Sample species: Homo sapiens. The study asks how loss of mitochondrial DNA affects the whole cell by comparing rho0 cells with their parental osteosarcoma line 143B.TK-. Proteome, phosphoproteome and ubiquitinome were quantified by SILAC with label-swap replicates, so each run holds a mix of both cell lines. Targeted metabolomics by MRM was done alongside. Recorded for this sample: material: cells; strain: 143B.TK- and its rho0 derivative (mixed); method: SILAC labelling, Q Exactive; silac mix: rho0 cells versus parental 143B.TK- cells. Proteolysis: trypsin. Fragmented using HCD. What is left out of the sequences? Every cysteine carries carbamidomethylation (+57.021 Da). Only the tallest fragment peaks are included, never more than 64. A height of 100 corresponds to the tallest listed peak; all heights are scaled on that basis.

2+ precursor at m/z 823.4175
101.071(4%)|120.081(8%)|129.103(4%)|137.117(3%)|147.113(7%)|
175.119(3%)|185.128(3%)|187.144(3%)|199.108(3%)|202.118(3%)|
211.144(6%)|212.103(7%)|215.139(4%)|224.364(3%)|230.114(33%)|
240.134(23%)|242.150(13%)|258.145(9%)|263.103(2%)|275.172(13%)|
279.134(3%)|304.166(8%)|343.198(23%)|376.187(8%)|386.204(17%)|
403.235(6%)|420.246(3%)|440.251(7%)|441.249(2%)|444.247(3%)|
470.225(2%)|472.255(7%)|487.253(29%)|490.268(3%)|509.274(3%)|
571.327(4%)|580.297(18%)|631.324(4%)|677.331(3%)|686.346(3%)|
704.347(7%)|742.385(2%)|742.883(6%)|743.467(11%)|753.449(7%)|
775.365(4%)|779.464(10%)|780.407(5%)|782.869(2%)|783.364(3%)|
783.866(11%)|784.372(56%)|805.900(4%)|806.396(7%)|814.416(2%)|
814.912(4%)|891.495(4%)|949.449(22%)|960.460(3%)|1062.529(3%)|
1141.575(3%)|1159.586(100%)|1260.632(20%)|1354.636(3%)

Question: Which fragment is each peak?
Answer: 175.119: y1; 704.347: y5; 949.449: y8; 1062.529: y9; 1159.586: y10; 580.297: y10(2+); 1260.632: y11; 258.145: b2; 386.204: b3; 487.253: b4; 1141.575: y10-H2O; 742.385: y13-H2O(2+); 742.883: y13-NH3(2+); 240.134: b2-H2O; 470.225: b4-NH3; 814.416: precursor-H2O(2+); 814.912: precursor-NH3(2+); 199.108: internal-TP; 202.118: internal-QT-CO; 211.144: internal-PI; 212.103: internal-QT-H2O; 230.114: internal-QT; 242.150: internal-IQ; 343.198: internal-IQT; 440.251: internal-IQTP; 101.071: Q immonium

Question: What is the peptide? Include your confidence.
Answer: [Carbamyl]-TIQTPIGSTWNTQR (confidence 99%)

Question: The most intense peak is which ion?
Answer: m/z 1159.586 = y10; the last 10 residues (PIGSTWNTQR), charge 1+.

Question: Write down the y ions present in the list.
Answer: y1, y5, y8, y9, y10 and y11.

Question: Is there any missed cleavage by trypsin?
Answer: Count: 0.

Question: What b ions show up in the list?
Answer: b2, b3 and b4.